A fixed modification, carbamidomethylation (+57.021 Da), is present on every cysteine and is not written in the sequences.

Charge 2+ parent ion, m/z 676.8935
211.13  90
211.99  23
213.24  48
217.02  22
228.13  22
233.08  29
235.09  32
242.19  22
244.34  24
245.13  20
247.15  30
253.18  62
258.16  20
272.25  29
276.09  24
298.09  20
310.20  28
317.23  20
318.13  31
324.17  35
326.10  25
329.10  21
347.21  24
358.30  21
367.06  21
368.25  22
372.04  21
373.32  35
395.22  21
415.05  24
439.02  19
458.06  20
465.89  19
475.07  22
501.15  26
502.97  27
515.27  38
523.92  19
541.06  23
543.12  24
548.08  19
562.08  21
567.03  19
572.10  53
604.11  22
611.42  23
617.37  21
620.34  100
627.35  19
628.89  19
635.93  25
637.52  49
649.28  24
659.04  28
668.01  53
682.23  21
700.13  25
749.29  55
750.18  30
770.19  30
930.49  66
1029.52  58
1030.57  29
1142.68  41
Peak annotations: 620.34 -> y10++, 211.13 -> b2, 930.49 -> y7, 1029.52 -> y8, 572.10 -> y9++, 668.01 -> prec-H2O++, 1142.68 -> y9, 515.27 -> y8++, 324.17 -> b3, 1030.57 -> y8 iso1, 242.19 -> y2-H2O, 395.22 -> a4, 465.89 -> y7++
Proposed peptides: {"LPLVDDQNK[Butyryl]LK": 0.55, "LPLVDDQNKLK[Butyryl]": 0.25}
The doubt is over which residue is modified.
Protein: Inosine-5'-monophosphate dehydrogenase (guaB, P21879); Location: 186-196; Taxon: Bacillus subtilis; Measured neutral mass: 1351.772 Da

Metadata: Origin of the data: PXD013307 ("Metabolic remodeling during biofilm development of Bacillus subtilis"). Species: Bacillus subtilis subsp. subtilis NCIB 3610 = ATCC 6051 = DSM 10. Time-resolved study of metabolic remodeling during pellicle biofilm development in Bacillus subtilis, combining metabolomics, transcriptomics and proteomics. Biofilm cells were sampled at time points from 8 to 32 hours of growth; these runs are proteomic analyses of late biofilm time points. The sample: strain: NCIB 3610; material: pellicle biofilm cells; time: 28 h. Protease: trypsin. Fragmentation used: HCD. MS2 resolution: low (0.5 m/z tolerance).